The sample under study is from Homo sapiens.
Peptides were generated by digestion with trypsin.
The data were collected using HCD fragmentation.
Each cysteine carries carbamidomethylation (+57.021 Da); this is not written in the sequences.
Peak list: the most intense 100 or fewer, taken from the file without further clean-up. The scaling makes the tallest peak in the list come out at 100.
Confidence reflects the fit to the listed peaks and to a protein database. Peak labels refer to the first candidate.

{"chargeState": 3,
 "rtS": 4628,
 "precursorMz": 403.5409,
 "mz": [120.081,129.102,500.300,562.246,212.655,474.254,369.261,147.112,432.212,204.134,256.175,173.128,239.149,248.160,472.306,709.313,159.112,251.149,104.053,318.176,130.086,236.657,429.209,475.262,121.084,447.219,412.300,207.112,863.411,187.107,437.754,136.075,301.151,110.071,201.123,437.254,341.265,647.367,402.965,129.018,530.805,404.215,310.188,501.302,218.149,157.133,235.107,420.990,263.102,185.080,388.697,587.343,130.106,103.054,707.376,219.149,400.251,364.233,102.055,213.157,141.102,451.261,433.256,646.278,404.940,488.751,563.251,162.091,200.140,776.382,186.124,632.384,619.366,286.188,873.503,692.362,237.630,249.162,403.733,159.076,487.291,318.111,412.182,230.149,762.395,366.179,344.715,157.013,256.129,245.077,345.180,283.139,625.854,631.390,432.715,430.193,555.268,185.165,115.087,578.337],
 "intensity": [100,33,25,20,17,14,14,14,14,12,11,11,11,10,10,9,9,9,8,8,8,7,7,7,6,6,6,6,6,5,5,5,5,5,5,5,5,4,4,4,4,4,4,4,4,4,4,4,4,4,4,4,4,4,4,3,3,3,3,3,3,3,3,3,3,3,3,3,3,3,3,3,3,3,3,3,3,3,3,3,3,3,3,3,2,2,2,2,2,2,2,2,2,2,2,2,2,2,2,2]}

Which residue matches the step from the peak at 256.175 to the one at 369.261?
For a gap of 113.086, the match is leucine or isoleucine (L/I), with residue mass 113.084.

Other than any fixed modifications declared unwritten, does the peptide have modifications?
Negative.

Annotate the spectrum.
147.112,y1 +K
204.134,y2 +G
318.176,y3 +N
447.219,y4 +E
562.246,y5 +D
709.313,y6 +F
555.268,y9++ +RLM
256.175,b2 +VR
369.261,b3 +L
500.300,b4 +M
647.367,b5 +F
762.395,b6 +D
129.102,y1-H2O
130.086,y1-NH3
186.124,y2-H2O
187.107,y2-NH3
301.151,y3-NH3
429.209,y4-H2O
430.193,y4-NH3
239.149,b2-NH3
120.081,b2-NH3++
341.265,a3
472.306,a4
235.107,int FD-CO
245.077,int DE
263.102,int FD
102.055,immonium E
104.053,immonium M
130.106,y1-H2O isotope
501.302,b4 isotope
563.251,y5 isotope

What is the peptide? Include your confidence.
VRLMFDENGK
Estimated probability: 99%

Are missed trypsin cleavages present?
n = 1; after R2.

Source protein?
Translation initiation factor IF-2, mitochondrial (MTIF2, P46199), residues 396 to 405.

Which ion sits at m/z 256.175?
m/z 256.175 represents b2, namely the first 2 residues (VR), charge 1+.